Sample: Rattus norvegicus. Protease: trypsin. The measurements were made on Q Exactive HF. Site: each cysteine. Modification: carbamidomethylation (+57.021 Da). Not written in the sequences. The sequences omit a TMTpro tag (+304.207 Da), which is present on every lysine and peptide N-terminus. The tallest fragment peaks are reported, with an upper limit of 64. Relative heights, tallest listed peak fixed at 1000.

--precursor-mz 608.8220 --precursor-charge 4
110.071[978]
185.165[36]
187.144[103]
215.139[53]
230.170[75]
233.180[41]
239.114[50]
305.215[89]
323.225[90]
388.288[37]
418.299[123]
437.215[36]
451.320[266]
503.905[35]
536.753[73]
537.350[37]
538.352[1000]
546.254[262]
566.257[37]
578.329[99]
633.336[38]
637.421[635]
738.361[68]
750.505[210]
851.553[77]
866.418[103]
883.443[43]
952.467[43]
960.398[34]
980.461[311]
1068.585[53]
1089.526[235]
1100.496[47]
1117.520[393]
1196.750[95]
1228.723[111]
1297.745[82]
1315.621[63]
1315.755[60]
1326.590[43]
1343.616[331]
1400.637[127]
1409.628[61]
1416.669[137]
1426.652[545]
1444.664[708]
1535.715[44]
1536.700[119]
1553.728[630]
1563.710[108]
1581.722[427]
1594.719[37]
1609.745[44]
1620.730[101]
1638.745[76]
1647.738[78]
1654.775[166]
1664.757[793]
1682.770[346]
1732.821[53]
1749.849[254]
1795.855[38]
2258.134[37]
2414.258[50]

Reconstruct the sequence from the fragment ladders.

Precursor record: m/z 608.8220 | charge 4+ | neutral mass 2431.259 Da.

From a start of water plus a proton (19.018), the y ions read from the C-terminal end:
y1 451.320: +432.302 = K(+304.21)
y2 538.352: +87.032 = S
y3 637.421: +99.069 = V
y4 750.505: +113.084 = L/I
y5 851.553: +101.048 = T
y ion 1315.755: +464.202 = a gap (residues unknown)
Last y ion to whole peptide (MH+): 1116.51 = a gap (residues unknown)

The b ladder begins at 1.007 (a proton) and is read from the N-terminus:
b1 418.299: +417.292 = L/I with the terminal +304.21
b2 578.329: +160.030 = C(+57.02)
b3 738.361: +160.032 = C(+57.02)
b4 866.418: +128.057 = Q
b5 980.461: +114.043 = N
b6 1117.520: +137.059 = H
b8 1343.616: +226.096 = possibly E + P (order not shown)
b9 1444.664: +101.048 = T
b10 1581.722: +137.058 = H
b11 1682.770: +101.048 = T
b12 1795.855: +113.085 = L/I
Last b -> MH+ - H2O (whole peptide): 618.40 = possibly K(+304.21) + W (order not shown)

These steps get as far as LCCQNH{226.096}THTLVSK, leaving the gaps open. Mass does not tell L from I, so L stands for either.

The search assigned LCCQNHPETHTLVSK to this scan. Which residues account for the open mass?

226.096 = PE (calculated 226.095)
Whole peptide: calculated 2431.260 Da, measured 2431.259.

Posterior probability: 99%
Fragment assignments: 451.32 (y1), 538.35 (y2), 637.42 (y3), 750.51 (y4), 851.55 (y5), 1315.76 (y9), 418.30 (b1), 578.33 (b2), 738.36 (b3), 866.42 (b4), 980.46 (b5), 1117.52 (b6), 1343.62 (b8), 1444.66 (b9), 1581.72 (b10), 1682.77 (b11), 1795.86 (b12), 1297.75 (y9-H2O), 1100.50 (b6-NH3), 1326.59 (b8-NH3), 1426.65 (b9-H2O), 1563.71 (b10-H2O), 1664.76 (b11-H2O), 952.47 (a5), 1089.53 (a6), 1315.62 (a8), 1416.67 (a9), 1553.73 (a10), 1654.78 (a11), 187.14 (TL-CO internal), 215.14 (TL internal), 239.11 (TH internal), 566.26 (PETHT internal), 110.07 (imm. H), 305.22 (tag ion)